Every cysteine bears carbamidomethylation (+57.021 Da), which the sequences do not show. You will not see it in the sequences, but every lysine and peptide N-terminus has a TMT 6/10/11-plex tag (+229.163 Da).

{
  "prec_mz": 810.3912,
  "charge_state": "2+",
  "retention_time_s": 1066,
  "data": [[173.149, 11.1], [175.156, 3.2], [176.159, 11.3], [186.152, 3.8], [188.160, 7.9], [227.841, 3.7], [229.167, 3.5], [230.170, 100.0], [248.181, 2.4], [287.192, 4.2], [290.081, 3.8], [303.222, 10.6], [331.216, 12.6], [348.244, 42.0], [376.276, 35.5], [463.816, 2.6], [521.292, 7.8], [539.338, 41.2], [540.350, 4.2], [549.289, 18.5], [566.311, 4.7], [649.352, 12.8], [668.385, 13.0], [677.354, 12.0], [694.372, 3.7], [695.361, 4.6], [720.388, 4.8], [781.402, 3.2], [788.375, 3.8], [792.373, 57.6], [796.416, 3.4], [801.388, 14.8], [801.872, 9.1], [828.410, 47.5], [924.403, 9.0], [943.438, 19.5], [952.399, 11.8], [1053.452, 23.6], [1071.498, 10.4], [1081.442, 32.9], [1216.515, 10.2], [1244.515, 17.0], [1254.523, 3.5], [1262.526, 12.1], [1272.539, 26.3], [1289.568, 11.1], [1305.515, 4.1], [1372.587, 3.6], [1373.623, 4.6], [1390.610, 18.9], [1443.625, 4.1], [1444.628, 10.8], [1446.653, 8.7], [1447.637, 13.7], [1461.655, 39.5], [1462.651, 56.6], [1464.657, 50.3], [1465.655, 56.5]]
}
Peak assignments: 376.276 -> y(1) +K | 539.338 -> y(2) +Y | 668.385 -> y(3) +E | 828.410 -> y(4) +C | 943.438 -> y(5) +D | 1071.498 -> y(6) +Q | 1289.568 -> y(7) +W[Dioxidation] | 331.216 -> b(1) +T | 549.289 -> b(2) +W[Dioxidation] | 677.354 -> b(3) +Q | 792.373 -> b(4) +D | 952.399 -> b(5) +C | 1081.442 -> b(6) +E | 1244.515 -> b(7) +Y | 1272.539 -> y(7)-NH3 | 303.222 -> a(1) | 521.292 -> a(2) | 649.352 -> a(3) | 924.403 -> a(5) | 1053.452 -> a(6) | 1216.515 -> a(7) | 801.388 -> parent-H2O^2+ | 801.872 -> parent-NH3^2+ | 290.081 -> int. CE | 230.170 -> tag ion
Likeliest peptide: TW[Dioxidation]QDCEYK (highly likely, 90%)
Mods: dioxidation on W2
Theoretical neutral mass: 1618.7703 Da
Error: -1.5 ppm
Matched intensity: 58%
Backbone bonds with an ion: 7 of 7
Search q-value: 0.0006
Source protein: Kininogen-1 (KNG1, P01042)
Protein's organism: Homo sapiens
Observed mass: 1618.768 Da

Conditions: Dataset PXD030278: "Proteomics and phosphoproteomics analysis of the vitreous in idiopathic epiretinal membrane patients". In terms of species, the sample is from Homo sapiens. Vitreous lysed with protease and phosphatase inhibitors, acetone-precipitated, trypsin-digested, TMT-labelled, high-pH RP fractionated into 9 fractions, IMAC phosphopeptide enrichment; nanoLC-MS/MS on Orbitrap Exploris 480 with FAIMS, DDA HCD. Protease: trypsin. The fragmentation method was HCD, and the measurements were made on Orbitrap Exploris 480.